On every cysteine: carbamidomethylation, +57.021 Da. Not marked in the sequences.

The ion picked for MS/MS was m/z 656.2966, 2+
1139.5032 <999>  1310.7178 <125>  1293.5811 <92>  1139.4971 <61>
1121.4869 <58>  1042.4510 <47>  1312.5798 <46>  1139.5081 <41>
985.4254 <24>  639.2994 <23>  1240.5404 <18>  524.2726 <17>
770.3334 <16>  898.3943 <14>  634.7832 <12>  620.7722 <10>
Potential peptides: {"ATPGSQMDETFK": 0.99}
Elemental formula: C55H86N14O21S
Calculated mass: 1310.5813 Da
Mass error: -2.0 ppm
Share of listed intensity explained: 76%
Cleavages seen: 8 of 11
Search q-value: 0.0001
From protein: Protoporphyrinogen IX oxidase (CCNA_03877, A0A0H3CCQ1)
Protein positions: 56-67
Taxon: Caulobacter vibrioides
Measured neutral mass: 1310.579 Da
Order taken from the database: E9-K12
Peak assignments: 1139.5032: y(10)+ | 1121.4869: y(10)-H2O+ | 1042.4510: y(9)+ | 985.4254: y(8)+ | 639.2994: y(5)+ | 1240.5404: y(11)+ | 524.2726: y(4)+ | 770.3334: y(6)+ | 898.3943: y(7)+ | 620.7722: y(11)++

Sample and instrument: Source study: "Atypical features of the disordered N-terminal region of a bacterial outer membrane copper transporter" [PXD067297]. The biological source of the sample is Caulobacter vibrioides NA1000. Digest: trypsin. Analysis was carried out on timsTOF Pro.